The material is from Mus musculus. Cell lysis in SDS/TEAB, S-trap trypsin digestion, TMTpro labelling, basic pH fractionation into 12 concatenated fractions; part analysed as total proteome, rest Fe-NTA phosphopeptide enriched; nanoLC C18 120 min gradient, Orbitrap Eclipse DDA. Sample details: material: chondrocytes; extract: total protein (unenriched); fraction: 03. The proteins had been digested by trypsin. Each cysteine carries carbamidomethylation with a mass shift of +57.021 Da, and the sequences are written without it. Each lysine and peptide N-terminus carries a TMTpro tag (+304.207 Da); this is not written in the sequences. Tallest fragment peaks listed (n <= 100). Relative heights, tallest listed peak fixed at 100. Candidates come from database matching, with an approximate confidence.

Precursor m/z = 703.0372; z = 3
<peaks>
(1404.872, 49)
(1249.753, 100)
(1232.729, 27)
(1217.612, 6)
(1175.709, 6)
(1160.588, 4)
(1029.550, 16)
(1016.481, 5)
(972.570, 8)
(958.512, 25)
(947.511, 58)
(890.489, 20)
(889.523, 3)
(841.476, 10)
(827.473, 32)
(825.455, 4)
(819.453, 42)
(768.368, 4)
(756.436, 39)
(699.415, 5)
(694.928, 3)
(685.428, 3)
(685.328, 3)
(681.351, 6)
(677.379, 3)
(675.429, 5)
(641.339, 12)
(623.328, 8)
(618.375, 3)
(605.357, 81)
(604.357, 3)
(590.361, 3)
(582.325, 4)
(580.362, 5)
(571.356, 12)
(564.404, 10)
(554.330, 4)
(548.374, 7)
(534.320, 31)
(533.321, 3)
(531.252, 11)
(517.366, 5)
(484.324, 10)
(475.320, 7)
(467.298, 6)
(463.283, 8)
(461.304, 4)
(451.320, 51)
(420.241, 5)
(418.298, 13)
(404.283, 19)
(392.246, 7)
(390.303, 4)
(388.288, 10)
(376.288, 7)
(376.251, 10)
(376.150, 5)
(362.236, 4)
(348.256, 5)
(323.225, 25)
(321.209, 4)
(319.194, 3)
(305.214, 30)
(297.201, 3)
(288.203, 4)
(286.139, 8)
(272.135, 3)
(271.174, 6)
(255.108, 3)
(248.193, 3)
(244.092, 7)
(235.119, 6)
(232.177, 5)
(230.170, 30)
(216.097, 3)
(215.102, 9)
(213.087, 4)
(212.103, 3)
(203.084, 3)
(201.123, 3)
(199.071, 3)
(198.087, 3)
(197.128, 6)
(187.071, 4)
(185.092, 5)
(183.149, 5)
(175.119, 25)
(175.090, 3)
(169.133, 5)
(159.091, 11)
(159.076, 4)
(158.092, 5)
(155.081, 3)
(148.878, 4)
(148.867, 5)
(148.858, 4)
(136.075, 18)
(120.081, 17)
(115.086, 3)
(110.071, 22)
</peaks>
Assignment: SAAAVDAGMAMAGQSPVLR - confident, 99%
Modifications: only the fixed ones; Theoretical neutral mass: 2106.0886 Da; Error: +0.5 ppm; Protein match: Polypyrimidine tract-binding protein 1 (Ptbp1, P17225); Position in protein: 166-184; Protein's organism: Mus musculus; Peptide ends: one end was not made by the enzyme; Order not fixed by the main ion series: V5-D6, P16-V17
Explained peaks: y1-NH3 158.09 | y1 175.12 | int DAG 244.09 | y2-NH3 271.17 | int AVD 286.14 | y2 288.20 | intact tag 305.21 | b1 392.25 | b2 463.28 | y4-NH3 467.30 | y4 484.32 | b3 534.32 | y5-NH3 554.33 | y5 571.36 | b4 605.36 | y6 699.42 | y7 756.44 | b6 819.45 | y8 827.47 | b7 890.49 | b8 947.51 | y9 958.51 | y10 1029.55 | y11 1160.59 | y12 1217.61